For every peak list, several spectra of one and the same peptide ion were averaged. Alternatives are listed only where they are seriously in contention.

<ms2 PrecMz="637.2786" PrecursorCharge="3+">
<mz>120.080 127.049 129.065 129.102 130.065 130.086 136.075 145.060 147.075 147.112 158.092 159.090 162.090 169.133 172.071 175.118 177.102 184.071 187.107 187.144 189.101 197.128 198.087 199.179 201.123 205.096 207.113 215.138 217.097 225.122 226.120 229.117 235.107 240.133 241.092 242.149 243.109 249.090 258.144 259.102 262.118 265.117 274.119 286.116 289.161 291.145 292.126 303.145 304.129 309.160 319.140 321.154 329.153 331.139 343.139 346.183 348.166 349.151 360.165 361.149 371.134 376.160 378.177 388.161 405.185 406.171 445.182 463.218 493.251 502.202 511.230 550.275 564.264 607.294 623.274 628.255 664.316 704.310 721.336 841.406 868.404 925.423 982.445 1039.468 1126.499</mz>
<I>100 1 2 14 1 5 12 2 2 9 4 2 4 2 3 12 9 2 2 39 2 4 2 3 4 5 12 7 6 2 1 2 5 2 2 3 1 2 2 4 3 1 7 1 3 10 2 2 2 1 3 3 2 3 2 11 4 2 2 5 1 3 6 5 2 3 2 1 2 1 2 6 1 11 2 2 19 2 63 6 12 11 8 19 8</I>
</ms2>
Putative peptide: SSFGGGSGFSGGGFGGGGFGGGR [0.98]
PTMs: none
Molecular formula: C82H112N26O28
Bonds covered: 13 of 22
Species: Homo sapiens
Order not shown by the fragments: S1-F9
Annotation:
ion	m/z
immonium F	120.080
y(9)	721.336
y(13)	1039.468
y(8)	664.316
int SF-CO	207.113
y(1)	175.118
y(10)	868.404
y(7)	607.294
y(11)	925.423
y(4)	346.183
int FG-CO	177.102
y(12)	982.445
y(14)	1126.499
int SFG-H2O	274.119
int SF-H2O	217.097
y(6)	550.275
int SF	235.107
b(4)-H2O	361.149
int FG	205.096
int GGGS	259.102
y(1)-NH3	158.092
int GGG	172.071
int FGGG	319.140
int FGG	262.118
y(3)	289.161
y(5)	493.251
b(3)-H2O	304.129
int GS	145.060
y(9)-NH3	704.310
int SFGG	349.151
int SFG	292.126
a(2)	147.075
y(4)-NH3	329.153
int GS-H2O	127.049
y(11)(2+)	463.218

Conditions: Source species: Homo sapiens. MS/MS fragmentation: HCD.